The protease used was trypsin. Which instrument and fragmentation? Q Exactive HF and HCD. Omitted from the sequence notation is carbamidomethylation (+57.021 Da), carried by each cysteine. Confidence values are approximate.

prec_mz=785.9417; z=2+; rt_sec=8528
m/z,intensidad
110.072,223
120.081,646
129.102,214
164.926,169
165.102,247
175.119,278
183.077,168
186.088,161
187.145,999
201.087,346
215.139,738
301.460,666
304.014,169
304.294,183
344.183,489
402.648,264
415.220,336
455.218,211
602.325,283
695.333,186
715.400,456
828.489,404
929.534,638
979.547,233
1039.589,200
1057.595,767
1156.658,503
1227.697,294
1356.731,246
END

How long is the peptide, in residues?
The peptide is 14 residues long.

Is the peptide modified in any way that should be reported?
No modification to report.

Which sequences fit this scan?
TLEAVQTLLEQGLR
Confidence in the match: 99%

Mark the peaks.
y1 175.119 | int. EA-18 183.077 | int. QG 186.088 | a2 187.145 | int. EA 201.087 | b2 215.139 | b3 344.183 | b4 415.220 | y5 602.325 | y6 715.400 | y7 828.489 | y8 929.534 | y9-18 1039.589 | y9 1057.595 | y10 1156.658 | y11 1227.697 | y12 1356.731